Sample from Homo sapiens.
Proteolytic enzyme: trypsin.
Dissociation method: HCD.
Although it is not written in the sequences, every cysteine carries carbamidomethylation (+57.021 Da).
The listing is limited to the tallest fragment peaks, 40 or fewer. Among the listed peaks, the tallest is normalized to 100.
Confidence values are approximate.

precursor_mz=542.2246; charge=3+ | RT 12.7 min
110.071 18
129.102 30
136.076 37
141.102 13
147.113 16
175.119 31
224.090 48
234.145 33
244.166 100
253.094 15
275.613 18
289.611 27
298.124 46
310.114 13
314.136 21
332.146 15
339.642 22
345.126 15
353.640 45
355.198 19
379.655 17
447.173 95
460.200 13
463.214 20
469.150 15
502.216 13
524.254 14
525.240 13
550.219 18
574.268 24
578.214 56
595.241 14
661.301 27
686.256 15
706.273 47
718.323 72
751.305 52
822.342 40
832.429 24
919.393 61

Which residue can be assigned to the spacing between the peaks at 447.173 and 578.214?
Measured gap 131.041 versus residue mass 131.040: a match to methionine (M).

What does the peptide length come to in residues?
14 residues in total.

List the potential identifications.
HGHDMQPACQNDSK (confidence 99%)

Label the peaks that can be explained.
147.113 y1 | 234.145 y2 | 463.214 y4 | 751.305 y6 | 822.342 y7 | 919.393 y8 | 460.200 y8^2 | 332.146 b3 | 447.173 b4 | 224.090 b4^2 | 578.214 b5 | 289.611 b5^2 | 706.273 b6 | 353.640 b6^2 | 129.102 y1-18 | 314.136 b3-18 | 345.126 b6-17^2 | 550.219 a5 | 253.094 int HD | 310.114 int GHD | 686.256 int PACQND | 110.071 imm. H

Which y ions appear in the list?
y1, y2, y4, y6, y7 and y8.